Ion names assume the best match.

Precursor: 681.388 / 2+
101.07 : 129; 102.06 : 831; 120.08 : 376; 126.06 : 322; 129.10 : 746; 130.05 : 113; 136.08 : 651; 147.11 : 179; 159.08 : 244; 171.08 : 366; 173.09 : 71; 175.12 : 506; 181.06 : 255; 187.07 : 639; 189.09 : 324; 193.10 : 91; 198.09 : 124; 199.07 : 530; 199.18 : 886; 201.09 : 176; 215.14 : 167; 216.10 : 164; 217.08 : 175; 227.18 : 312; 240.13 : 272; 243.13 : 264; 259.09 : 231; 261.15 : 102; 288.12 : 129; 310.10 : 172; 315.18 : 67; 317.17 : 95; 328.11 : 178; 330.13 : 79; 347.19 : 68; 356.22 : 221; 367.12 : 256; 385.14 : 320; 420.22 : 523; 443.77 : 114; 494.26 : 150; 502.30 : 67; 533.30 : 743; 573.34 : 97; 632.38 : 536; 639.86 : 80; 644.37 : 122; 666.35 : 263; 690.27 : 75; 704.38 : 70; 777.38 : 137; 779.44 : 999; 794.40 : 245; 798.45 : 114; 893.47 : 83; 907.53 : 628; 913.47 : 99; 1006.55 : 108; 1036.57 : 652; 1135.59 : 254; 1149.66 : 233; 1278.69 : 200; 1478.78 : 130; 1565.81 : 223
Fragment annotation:
147.11	y(1)
347.19	y(3)
494.26	y(4)
666.35	y(6)
794.40	y(7)
893.47	y(8)
1006.55	y(9)
1135.59	y(10)
227.18	b(2)
356.22	b(3)
129.10	y(1)-H2O
777.38	y(7)-NH3
199.18	a(2)
101.07	imm. Q
102.06	imm. E
120.08	imm. F
Shortlist:
1) LIELVQTAFAEK: 0.99
Calculated monoisotopic mass: 1360.7602 Da
Explained intensity: 28%
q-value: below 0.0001
From protein: ABC transporter, solute-binding protein (FUT82_04000, A0A0B7GWG8)
Protein positions: 71-82
Precursor neutral mass: 1360.761 Da
Residues whose order the peaks leave open: T7-A8, A10-E11
Probable second peptide in the scan: ESEGASAEELEKFVIGTSR, 3+, precursor 680.34. Ions: y(1) 175.12, b(2) 217.08, y(4) 420.22, y(5) 533.30, y(7) 779.44, y(8) 907.53, y(9) 1036.57, y(10) 1149.66, y(13) 1478.78, y(14) 1565.81

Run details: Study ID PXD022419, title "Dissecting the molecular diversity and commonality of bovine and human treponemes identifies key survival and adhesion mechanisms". The protease here was trypsin. MS used: Q Exactive.